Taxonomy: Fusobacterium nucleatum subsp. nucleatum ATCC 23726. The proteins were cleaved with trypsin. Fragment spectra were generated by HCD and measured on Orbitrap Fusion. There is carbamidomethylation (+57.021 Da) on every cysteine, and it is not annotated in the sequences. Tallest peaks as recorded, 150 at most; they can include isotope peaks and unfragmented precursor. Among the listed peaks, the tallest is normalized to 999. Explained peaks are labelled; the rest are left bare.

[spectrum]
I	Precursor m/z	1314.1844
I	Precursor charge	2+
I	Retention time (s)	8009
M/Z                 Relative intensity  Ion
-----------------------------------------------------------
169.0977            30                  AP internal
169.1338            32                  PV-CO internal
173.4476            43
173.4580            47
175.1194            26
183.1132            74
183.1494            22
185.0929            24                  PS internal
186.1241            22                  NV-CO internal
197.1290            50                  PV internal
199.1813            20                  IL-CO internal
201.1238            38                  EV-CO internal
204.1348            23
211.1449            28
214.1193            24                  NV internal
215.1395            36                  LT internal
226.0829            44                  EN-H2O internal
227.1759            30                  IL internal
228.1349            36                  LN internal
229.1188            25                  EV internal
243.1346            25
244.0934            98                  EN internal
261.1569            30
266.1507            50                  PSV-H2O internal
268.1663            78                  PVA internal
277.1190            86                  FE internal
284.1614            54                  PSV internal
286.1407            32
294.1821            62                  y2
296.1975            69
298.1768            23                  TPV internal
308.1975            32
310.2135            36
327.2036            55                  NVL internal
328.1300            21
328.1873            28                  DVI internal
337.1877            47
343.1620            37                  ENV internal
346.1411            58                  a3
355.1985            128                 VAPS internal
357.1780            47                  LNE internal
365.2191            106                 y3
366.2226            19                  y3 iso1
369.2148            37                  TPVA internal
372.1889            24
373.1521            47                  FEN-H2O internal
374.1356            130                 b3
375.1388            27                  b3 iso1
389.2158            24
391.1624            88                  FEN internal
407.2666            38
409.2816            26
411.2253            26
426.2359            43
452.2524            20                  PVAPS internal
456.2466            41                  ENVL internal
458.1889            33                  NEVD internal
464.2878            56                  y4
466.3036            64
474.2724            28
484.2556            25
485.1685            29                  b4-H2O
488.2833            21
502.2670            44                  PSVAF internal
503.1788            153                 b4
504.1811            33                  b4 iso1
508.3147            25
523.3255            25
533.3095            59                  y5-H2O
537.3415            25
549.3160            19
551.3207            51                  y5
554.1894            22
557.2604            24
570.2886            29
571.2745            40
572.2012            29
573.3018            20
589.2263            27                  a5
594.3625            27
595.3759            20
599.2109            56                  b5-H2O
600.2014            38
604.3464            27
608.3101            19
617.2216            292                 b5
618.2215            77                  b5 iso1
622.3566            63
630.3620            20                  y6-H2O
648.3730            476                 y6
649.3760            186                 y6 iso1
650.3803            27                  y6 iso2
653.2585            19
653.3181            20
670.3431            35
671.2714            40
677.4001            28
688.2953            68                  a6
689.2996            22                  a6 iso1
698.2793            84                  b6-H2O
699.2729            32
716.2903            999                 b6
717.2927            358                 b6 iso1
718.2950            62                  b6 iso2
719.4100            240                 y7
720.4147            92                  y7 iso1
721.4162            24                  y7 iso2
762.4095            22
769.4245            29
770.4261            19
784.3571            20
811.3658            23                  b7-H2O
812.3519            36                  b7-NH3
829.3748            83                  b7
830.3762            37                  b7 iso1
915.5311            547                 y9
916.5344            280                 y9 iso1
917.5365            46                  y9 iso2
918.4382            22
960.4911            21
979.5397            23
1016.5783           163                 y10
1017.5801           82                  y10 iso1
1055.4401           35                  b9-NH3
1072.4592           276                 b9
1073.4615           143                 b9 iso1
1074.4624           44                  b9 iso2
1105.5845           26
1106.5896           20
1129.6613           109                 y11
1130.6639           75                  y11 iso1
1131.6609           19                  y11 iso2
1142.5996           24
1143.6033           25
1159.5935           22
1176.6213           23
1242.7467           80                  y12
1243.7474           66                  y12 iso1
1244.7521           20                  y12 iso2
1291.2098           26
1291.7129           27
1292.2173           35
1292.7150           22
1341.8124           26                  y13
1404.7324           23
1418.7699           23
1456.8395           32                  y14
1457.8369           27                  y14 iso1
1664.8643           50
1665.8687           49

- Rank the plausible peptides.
  (-17.03)-QDFENVLNEVDVILTPVAPSVAFK
Conf.: 99%
Competing matches: n/a

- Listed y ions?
  y2, y3, y4, y5, y6, y7, y9, y10, y11, y12, y13 and y14.

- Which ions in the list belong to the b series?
  b3, b4, b5, b6, b7 and b9.